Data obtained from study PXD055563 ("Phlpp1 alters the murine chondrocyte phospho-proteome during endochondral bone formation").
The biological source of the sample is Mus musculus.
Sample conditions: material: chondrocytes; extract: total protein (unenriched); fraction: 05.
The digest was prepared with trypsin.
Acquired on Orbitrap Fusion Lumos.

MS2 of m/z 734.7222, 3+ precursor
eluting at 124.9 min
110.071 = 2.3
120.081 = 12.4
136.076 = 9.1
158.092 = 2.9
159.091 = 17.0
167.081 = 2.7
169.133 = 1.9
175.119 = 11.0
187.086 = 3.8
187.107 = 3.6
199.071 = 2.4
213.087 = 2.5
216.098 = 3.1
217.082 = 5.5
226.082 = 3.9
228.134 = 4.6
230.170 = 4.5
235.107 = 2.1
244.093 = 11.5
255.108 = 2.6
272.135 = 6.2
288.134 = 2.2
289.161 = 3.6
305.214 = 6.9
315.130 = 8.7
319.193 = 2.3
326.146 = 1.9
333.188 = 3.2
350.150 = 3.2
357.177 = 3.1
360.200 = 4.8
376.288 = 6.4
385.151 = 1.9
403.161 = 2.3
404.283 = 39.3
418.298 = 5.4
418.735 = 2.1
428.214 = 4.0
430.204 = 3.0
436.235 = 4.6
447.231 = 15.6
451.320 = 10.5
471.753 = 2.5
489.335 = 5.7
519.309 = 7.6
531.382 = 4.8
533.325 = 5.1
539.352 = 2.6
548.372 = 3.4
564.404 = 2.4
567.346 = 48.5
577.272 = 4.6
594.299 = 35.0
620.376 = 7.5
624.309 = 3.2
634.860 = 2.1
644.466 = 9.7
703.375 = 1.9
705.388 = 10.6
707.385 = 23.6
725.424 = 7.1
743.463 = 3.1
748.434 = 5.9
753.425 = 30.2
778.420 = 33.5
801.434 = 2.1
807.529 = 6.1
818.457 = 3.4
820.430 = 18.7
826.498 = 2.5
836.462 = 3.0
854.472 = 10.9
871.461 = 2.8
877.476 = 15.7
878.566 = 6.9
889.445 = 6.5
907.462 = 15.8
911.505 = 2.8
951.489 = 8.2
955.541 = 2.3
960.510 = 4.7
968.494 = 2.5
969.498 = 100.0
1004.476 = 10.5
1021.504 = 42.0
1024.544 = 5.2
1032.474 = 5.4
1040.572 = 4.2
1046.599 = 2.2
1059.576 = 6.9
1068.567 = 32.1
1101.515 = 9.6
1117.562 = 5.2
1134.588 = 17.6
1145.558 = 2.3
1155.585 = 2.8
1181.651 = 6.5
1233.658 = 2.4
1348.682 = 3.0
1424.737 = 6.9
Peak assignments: 175.119 [y1+]; 289.161 [y2+]; 360.200 [y3+]; 447.231 [y4+]; 594.299 [y5+]; 707.385 [y6+]; 778.420 [y7+]; 907.462 [y8+]; 1021.504 [y9+]; 1134.588 [y10+]; 1233.658 [y11+]; 1348.682 [y12+]; 404.283 [b1+]; 567.346 [b2+]; 753.425 [b3+]; 854.472 [b4+]; 969.498 [b5+]; 1068.567 [b6+]; 1181.651 [b7+]; 1424.737 [b9+]; 158.092 [y1-NH3+]; 272.135 [y2-NH3+]; 430.204 [y4-NH3+]; 577.272 [y5-NH3+]; 889.445 [y8-H2O+]; 1004.476 [y9-NH3+]; 1117.562 [y10-NH3+]; 836.462 [b4-H2O+]; 951.489 [b5-H2O+]; 376.288 [a1+]; 539.352 [a2+]; 725.424 [a3+]; 1040.572 [a6+]; 199.071 [internal-TD-H2O]; 216.098 [internal-NE-CO]; 217.082 [internal-TD]; 226.082 [internal-NE-H2O]; 228.134 [internal-IN]; 235.107 [internal-FS]; 244.093 [internal-NE]; 288.134 [internal-WT]; 315.130 [internal-NEA]; 350.150 [internal-YW]; 357.177 [internal-INE]; 385.151 [internal-WTD-H2O]; 403.161 [internal-WTD]; 428.214 [internal-INEA]; 120.081 [imm. F]; 136.076 [imm. Y]; 159.091 [imm. W]; 305.214 [tag ion]
Candidates:
1. (tmtpro)-VYWTDVINEAIFSANR | 99%
Molecular formula: C95[13C]7H153N23[15N]2O29
Theoretical neutral mass: 2201.1442 Da
Explained intensity: 74%
Bond coverage: 15 of 15
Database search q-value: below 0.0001
From protein: Low-density lipoprotein receptor (Ldlr, P35951)
Protein positions: 618-633
Taxon: Mus musculus
Residues the ladder does not order: none